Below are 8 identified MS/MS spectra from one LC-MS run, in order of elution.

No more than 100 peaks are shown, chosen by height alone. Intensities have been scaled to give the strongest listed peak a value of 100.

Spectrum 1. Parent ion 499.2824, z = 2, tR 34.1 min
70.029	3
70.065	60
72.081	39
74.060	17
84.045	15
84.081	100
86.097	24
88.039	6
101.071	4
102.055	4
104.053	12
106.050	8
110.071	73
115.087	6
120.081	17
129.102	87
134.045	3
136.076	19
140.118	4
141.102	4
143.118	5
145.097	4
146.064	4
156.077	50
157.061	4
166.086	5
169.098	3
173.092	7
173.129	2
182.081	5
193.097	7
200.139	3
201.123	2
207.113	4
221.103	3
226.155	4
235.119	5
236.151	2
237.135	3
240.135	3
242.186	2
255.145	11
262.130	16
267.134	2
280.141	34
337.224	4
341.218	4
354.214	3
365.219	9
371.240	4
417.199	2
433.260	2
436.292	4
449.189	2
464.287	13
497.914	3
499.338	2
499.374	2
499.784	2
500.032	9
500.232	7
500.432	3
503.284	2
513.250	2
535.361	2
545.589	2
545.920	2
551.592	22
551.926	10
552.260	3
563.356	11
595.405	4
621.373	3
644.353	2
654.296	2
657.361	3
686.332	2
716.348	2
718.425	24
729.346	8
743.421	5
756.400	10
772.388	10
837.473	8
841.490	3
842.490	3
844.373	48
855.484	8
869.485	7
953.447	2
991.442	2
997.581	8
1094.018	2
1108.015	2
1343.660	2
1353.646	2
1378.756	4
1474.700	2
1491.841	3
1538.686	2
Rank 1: AAHPGPIVVH
Confidence in the match: confident
Peaks accounted for:
* 110.071 = imm. H
* 70.065 = imm. P
* 156.077 = y1
* 72.081 = imm. V
* 280.141 = b3
* 718.425 = y7
* 86.097 = imm. L/I
* 262.130 = b3-H2O
* 464.287 = internal PGPIV
* 563.356 = internal PGPIVV
* 255.145 = y2
* 365.219 = internal PGPI
* 855.484 = y8
* 115.087 = a2
* 743.421 = b8
* 842.490 = b9
* 621.373 = y6
* 354.214 = y3
* 237.135 = y2-H2O
* 644.353 = b7

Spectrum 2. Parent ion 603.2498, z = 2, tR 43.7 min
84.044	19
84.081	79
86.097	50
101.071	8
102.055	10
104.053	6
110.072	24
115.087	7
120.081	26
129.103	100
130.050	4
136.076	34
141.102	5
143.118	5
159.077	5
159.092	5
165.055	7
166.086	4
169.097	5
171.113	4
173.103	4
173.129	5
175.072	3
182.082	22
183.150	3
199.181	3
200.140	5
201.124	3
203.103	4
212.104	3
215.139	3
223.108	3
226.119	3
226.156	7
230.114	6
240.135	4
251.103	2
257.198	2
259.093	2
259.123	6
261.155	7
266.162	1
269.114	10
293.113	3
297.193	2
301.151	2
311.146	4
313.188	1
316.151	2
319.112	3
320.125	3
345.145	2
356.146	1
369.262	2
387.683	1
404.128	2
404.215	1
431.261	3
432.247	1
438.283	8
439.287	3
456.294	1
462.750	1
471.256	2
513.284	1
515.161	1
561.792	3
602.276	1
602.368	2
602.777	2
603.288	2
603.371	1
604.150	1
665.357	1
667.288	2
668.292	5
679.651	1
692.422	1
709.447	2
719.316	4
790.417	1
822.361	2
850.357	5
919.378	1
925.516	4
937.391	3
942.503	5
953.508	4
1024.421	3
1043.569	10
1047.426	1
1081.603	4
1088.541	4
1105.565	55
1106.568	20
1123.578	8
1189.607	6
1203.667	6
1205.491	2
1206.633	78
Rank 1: SAADRSMMSSY
Confidence in the match: probable
Peaks accounted for:
* 136.076 = imm. Y
* 182.082 = y1
* 269.114 = y2
* 230.114 = b3
* 104.053 = imm. M
* 850.357 = b8
* 159.077 = b2
* 719.316 = b7
* 1024.421 = b10
* 937.391 = b9
* 212.104 = b3-H2O
* 1205.491 = prec
* 251.103 = y2-H2O
* 345.145 = b4
* 822.361 = a8
* 1047.426 = y9
* 356.146 = y3
* 919.378 = b9-H2O

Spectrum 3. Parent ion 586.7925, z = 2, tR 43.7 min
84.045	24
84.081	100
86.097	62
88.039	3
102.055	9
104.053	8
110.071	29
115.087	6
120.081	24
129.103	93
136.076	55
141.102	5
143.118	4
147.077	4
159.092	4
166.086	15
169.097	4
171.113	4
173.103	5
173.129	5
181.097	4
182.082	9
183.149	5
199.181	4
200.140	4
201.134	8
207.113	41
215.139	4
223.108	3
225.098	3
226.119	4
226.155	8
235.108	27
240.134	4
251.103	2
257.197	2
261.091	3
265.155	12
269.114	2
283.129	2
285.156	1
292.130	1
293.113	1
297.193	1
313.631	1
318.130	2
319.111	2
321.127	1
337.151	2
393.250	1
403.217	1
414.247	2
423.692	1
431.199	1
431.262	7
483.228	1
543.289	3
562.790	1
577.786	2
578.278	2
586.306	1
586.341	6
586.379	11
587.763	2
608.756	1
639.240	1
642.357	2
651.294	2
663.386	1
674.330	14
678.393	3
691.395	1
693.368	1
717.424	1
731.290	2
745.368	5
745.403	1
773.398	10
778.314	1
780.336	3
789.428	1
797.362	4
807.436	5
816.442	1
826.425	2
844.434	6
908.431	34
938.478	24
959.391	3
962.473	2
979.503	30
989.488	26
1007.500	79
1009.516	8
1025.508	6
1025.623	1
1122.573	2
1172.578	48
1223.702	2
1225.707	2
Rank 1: YAMEREKVF
Confidence in the match: confident
Peaks accounted for:
* 84.081 = imm. K-NH3
* 1007.500 = b8
* 136.076 = imm. Y
* 1172.578 = prec
* 207.113 = a2
* 908.431 = b7
* 979.503 = a8
* 235.108 = b2
* 989.488 = b8-H2O
* 84.045 = imm. E-H2O
* 938.478 = y7
* 120.081 = imm. F
* 166.086 = y1
* 265.155 = y2
* 102.055 = imm. E
* 104.053 = imm. M
* 1009.516 = y8
* 807.436 = y6
* 543.289 = internal EREK
* 678.393 = y5
* 780.336 = b6
* 578.278 = prec-NH3++
* 577.786 = prec-H2O++
* 651.294 = b5
* 414.247 = internal REK
* 789.428 = y6-H2O
* 393.250 = y3

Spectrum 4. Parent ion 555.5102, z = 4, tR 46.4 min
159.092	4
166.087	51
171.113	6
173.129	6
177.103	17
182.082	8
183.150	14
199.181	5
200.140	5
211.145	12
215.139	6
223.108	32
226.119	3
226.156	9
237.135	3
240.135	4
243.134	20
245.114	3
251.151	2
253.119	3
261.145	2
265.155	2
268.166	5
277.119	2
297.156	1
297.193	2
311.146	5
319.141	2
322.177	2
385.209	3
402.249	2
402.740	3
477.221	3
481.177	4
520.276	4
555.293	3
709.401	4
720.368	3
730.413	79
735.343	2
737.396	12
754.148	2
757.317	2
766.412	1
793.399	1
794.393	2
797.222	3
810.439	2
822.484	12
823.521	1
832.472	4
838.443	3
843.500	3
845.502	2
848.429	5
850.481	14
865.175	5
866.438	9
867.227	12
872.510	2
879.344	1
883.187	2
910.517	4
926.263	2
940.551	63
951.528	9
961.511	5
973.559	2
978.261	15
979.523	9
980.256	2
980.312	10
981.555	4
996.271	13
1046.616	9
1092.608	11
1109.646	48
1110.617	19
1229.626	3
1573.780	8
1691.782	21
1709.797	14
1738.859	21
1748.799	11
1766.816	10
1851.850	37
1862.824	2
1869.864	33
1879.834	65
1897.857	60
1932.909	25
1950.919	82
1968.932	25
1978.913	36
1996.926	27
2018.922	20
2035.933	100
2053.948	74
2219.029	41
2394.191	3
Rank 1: MAYDRRGRPGDRYDGMVGF
Confidence in the match: probable
Peaks accounted for:
* 2035.933 = b18-H2O
* 2053.948 = b18
* 1879.834 = b16-H2O
* 1897.857 = b16
* 166.087 = y1
* 2219.029 = prec
* 1978.913 = b17-H2O
* 1869.864 = a16
* 223.108 = y2
* 1996.926 = b17
* 1968.932 = a17
* 1691.782 = b14-H2O
* 1738.859 = y15
* 1709.797 = b14
* 1748.799 = b15-H2O
* 1766.816 = b15
* 481.177 = b4
* 319.141 = b5++
* 322.177 = y3

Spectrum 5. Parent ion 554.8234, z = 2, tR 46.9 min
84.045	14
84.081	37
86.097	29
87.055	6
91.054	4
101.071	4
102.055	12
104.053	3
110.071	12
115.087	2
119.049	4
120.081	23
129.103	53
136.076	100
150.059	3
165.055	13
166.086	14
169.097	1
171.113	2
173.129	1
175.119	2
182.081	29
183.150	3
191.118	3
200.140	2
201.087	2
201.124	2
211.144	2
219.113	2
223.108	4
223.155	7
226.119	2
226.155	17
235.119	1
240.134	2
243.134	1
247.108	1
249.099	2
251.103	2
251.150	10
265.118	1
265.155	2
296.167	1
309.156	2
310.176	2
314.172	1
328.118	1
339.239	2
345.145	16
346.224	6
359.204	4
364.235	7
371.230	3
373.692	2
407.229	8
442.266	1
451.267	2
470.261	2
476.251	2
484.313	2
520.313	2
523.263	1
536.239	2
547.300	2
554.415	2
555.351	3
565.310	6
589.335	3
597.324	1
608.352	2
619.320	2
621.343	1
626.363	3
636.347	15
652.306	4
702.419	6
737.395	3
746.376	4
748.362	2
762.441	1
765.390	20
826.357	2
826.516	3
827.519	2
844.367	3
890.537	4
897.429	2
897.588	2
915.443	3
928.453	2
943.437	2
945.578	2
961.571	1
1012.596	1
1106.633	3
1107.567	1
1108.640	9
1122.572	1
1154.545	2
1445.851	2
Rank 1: FAKEILPKY
Confidence in the match: confident
Peaks accounted for:
* 136.076 = imm. Y
* 84.081 = imm. K-NH3
* 182.081 = y1
* 86.097 = imm. L/I
* 120.081 = imm. F
* 84.045 = imm. E-H2O
* 102.055 = imm. E
* 1108.640 = prec
* 407.229 = y3
* 702.419 = b6
* 890.537 = y7
* 191.118 = a2
* 589.335 = b5
* 371.230 = internal KEI
* 476.251 = b4
* 310.176 = y2
* 484.313 = internal KEIL
* 339.239 = internal LPK
* 520.313 = y4
* 219.113 = b2
* 442.266 = internal AKEI
* 961.571 = y8
* 762.441 = y6

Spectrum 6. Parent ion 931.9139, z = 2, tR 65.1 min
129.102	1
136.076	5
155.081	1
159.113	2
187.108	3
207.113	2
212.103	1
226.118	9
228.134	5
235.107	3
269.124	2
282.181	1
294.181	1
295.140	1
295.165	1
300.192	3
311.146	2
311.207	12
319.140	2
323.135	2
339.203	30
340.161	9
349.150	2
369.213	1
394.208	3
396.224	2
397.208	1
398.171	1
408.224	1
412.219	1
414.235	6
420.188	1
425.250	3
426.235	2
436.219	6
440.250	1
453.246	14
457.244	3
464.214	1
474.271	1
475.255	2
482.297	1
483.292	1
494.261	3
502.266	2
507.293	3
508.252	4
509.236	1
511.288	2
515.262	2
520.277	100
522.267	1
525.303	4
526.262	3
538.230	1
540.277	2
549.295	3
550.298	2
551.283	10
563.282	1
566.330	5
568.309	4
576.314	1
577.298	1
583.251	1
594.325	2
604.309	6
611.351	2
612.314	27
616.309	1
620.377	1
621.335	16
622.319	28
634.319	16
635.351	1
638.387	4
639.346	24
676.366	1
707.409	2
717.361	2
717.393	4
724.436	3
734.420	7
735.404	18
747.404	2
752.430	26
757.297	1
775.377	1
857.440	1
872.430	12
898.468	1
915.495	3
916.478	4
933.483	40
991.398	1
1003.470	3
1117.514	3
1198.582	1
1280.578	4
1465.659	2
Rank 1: YAYGQYNMPYPPVYH
Confidence in the match: probable
Peaks accounted for:
* 612.314 = y5
* 872.430 = y7
* 136.076 = imm. Y
* 1280.578 = y10
* 1117.514 = y9
* 1003.470 = y8
* 235.107 = b2
* 319.140 = y2
* 515.262 = y4
* 1465.659 = y12
* 207.113 = a2
* 991.398 = b8
* 583.251 = b5
* 775.377 = y6
* 398.171 = b3

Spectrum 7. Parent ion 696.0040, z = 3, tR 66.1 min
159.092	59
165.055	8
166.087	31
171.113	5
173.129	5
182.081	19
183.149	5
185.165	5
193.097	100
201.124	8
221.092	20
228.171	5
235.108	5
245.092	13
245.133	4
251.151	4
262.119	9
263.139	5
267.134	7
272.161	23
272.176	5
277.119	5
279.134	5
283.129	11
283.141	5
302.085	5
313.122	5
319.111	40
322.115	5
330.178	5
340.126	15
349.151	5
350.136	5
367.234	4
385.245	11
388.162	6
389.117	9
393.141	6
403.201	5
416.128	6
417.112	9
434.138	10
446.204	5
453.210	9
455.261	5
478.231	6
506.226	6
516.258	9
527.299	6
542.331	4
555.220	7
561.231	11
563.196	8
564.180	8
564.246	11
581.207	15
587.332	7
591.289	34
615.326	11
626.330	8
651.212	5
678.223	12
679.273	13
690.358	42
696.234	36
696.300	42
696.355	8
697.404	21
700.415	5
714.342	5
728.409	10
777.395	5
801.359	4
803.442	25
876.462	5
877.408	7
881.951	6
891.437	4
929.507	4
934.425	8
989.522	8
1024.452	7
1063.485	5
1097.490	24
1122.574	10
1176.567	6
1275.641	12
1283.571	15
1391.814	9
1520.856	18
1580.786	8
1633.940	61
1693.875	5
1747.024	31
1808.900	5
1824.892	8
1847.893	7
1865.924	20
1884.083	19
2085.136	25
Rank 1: GYGDLNGKEYWLVKNSWG
Confidence in the match: confident
Peaks accounted for:
* 193.097 = a2
* 159.092 = imm. W
* 690.358 = y6
* 591.289 = y5
* 803.442 = y7
* 1097.490 = b10
* 221.092 = b2
* 1865.924 = y16
* 1283.571 = b11
* 262.119 = y2
* 516.258 = internal KNSW
* 1824.892 = b16
* 989.522 = y8
* 1580.786 = y13
* 934.425 = b9
* 393.141 = b4
* 478.231 = a5
* 506.226 = b5
* 388.162 = internal NSW
* 1693.875 = y14
* 330.178 = internal KNS
* 1808.900 = y15
* 349.151 = y3

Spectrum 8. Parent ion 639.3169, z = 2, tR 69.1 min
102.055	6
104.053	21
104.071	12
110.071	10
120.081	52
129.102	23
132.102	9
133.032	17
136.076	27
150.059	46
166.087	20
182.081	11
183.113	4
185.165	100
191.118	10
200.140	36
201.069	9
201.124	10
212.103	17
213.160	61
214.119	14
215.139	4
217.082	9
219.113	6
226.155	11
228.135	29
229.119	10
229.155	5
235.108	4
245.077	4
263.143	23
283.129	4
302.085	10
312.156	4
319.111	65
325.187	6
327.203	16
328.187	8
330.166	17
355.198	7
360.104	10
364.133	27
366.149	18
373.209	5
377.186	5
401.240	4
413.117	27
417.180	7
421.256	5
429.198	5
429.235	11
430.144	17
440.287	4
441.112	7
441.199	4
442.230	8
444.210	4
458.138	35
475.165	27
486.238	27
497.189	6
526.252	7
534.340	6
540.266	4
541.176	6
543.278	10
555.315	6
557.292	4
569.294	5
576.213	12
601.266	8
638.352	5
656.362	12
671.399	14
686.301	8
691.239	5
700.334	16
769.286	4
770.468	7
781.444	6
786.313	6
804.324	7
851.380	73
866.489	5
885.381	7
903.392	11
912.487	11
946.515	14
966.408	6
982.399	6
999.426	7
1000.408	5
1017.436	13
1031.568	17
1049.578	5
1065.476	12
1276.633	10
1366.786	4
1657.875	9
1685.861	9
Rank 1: VIVDPKEMPCF
Confidence in the match: confident
Peaks accounted for:
* 185.165 = a2
* 851.380 = y7
* 213.160 = b2
* 120.081 = imm. F
* 486.238 = internal PKEM
* 104.053 = imm. M
* 166.087 = y1
* 366.149 = y3
* 1065.476 = y9
* 912.487 = b8
* 686.301 = internal PKEMPC
* 328.187 = internal IVD
* 355.198 = internal PKE
* 966.408 = y8
* 497.189 = y4
* 102.055 = imm. E
* 781.444 = b7
* 312.156 = internal VDP
Apparently also in the isolation window: DEDFVHLRVF (2+, m/z 638.82): b2 245.077, b3 360.104, y3 421.256, y4 534.340, y5 671.399, y6 770.468

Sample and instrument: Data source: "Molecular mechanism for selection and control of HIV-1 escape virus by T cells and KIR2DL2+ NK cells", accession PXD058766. The study covers Homo sapiens and Human immunodeficiency virus 1. Sample conditions: strain: CD4.221-C*12:02; material: B lymphoblastoid cells; treatment: HIV-1 NL4-3 PolV472A infection; genotype: virus Pol V472A mutant; time: 3 days post infection; extract: HLA class I peptides (W6/32 immunoprecipitation); fraction: even fraction pool. Note that the peptides were measured with no protease digestion. Mass spectrometer used: Q Exactive HF.